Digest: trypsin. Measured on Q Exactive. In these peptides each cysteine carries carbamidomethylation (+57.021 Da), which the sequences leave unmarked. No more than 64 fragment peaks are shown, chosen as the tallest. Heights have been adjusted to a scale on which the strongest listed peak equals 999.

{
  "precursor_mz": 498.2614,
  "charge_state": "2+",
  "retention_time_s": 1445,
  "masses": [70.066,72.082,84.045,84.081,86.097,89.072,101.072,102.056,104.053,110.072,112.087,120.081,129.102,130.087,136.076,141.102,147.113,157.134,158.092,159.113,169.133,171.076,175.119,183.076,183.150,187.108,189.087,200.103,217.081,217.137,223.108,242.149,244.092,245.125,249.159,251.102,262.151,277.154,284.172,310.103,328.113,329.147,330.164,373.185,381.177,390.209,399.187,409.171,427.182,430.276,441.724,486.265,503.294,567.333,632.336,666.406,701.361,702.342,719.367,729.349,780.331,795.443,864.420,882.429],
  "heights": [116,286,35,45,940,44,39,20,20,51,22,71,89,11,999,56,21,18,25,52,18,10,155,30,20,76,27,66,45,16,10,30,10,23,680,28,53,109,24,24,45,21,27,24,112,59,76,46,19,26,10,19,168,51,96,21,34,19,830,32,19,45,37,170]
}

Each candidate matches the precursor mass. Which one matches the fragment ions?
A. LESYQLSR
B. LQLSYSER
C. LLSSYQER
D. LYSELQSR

D
Matching b and y ions: 6 for A, 4 for B, 3 for C and 9 for D.

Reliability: very strong, 99%
Peak labels:
84.045	imm(E-H2O)
86.097	imm(L/I)
101.072	imm(Q)
102.056	imm(E)
112.087	imm(R-NH3)
136.076	imm(Y)
158.092	y1-NH3
175.119	y1
189.087	SE-CO internal
217.081	SE internal
223.108	YS-CO internal
242.149	LQ internal
245.125	y2-NH3
249.159	a2
251.102	YS internal
262.151	y2
277.154	b2
330.164	SEL internal
373.185	y3-NH3
390.209	y3
441.724	y7++
486.265	y4-NH3
503.294	y4
632.336	y5
701.361	y6-H2O
702.342	y6-NH3
719.367	y6
864.420	y7-H2O
882.429	y7